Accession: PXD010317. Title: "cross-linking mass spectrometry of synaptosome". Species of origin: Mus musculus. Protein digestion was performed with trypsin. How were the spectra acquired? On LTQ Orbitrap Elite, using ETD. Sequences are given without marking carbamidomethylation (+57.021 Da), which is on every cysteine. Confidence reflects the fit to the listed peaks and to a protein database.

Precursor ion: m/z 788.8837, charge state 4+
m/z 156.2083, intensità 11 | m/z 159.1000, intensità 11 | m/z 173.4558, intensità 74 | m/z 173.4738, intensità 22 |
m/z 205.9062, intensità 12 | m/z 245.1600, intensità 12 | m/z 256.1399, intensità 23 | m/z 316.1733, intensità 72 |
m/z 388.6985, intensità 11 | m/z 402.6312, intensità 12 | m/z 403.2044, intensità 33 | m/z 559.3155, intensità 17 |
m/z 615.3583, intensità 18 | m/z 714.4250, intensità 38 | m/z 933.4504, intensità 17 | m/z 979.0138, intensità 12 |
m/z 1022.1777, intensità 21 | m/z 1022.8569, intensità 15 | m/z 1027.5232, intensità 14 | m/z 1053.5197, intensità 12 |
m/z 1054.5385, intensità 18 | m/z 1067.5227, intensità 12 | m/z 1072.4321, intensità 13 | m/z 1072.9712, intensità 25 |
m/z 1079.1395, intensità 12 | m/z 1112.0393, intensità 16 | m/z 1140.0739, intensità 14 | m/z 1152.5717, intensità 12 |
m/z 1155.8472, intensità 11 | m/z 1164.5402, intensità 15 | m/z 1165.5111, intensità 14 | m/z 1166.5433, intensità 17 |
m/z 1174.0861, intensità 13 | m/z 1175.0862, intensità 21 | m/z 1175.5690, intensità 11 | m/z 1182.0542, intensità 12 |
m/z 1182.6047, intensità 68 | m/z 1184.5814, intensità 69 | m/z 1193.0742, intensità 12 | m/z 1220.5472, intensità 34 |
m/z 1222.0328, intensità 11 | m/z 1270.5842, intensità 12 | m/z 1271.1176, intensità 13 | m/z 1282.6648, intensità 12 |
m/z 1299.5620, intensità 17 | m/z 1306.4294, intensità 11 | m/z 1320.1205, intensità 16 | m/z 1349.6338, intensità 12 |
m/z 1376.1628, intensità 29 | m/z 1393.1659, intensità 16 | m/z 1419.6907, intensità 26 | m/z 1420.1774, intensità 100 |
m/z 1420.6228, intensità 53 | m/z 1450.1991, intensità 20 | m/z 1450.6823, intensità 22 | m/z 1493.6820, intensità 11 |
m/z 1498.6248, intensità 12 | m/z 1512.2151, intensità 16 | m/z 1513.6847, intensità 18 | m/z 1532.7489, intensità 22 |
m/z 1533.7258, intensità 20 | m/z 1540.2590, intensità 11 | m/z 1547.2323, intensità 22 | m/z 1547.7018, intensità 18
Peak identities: 316.17 -> z3; 403.20 -> z4; 615.36 -> z6; 714.43 -> z7; 256.14 -> c2; 1220.55 -> c21(2+); 1376.16 -> c24(2+); 1419.69 -> c25(2+); 1512.22 -> c27(2+)
Peptide matches: {"THNSALEYNIFEGM[+15.9949]ECRGSPLVVISQGK": "90%"}
Modifications: oxidation on M14
Chemical formula: C135H214N38O45S2
Theoretical neutral mass: 3151.5067 Da
Bonds covered: 6 of 27
Source protein: Dihydropyrimidinase-related protein 2 (Dpysl2, O08553)
Observed mass: 3151.506 Da